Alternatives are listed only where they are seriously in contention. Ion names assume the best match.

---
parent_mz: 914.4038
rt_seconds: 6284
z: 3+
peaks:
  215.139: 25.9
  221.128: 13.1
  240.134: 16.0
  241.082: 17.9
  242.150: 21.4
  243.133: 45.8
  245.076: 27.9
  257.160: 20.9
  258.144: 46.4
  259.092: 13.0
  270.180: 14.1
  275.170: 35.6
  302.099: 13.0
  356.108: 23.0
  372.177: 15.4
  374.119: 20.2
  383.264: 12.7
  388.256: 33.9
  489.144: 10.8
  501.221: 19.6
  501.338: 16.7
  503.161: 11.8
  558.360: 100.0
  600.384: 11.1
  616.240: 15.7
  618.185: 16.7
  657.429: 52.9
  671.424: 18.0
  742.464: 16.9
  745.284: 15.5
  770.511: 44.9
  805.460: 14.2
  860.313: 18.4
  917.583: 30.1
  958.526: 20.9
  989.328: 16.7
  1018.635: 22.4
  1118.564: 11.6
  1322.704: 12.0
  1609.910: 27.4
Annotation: 275.170 y2 +QK | 388.256 y3 +I | 501.338 y4 +L | 558.360 y5 +G | 657.429 y6 +V | 770.511 y7 +L | 917.583 y8 +F | 1018.635 y9 +T | 1322.704 y12 +SGC[Carbamidomethyl] | 243.133 b2 +LE | 372.177 b3 +E | 501.221 b4 +E | 616.240 b5 +D | 745.284 b6 +E | 860.313 b7 +D | 257.160 y2-H2O | 258.144 y2-NH3 | 215.139 a2 | 241.082 int EE-H2O | 242.150 int IQ | 245.076 int ED | 259.092 int EE | 270.180 int LVG | 302.099 int EDG | 356.108 int EED-H2O | 374.119 int EED | 383.264 int LVGL | 489.144 int EDED | 503.161 int EEED
Likeliest peptide: LEEEDEDEEDGESGC[Carbamidomethyl]TFLVGLIQK - 99%
Mods: carbamidomethylation on C15 | Calculated monoisotopic mass: 2740.1909 Da | Precursor error: -0.5 ppm

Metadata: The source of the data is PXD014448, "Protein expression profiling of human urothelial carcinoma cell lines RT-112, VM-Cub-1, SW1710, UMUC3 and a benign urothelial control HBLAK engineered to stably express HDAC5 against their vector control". The sample under study is from Homo sapiens. Sample details: strain: UM-UC-3; material: cultured cells; genotype: empty vector control; health: urothelial carcinoma; medium: DMEM GlutaMAX with 10% fetal calf serum. Protease: trypsin. Fragmentation by HCD; spectra measured on Q Exactive.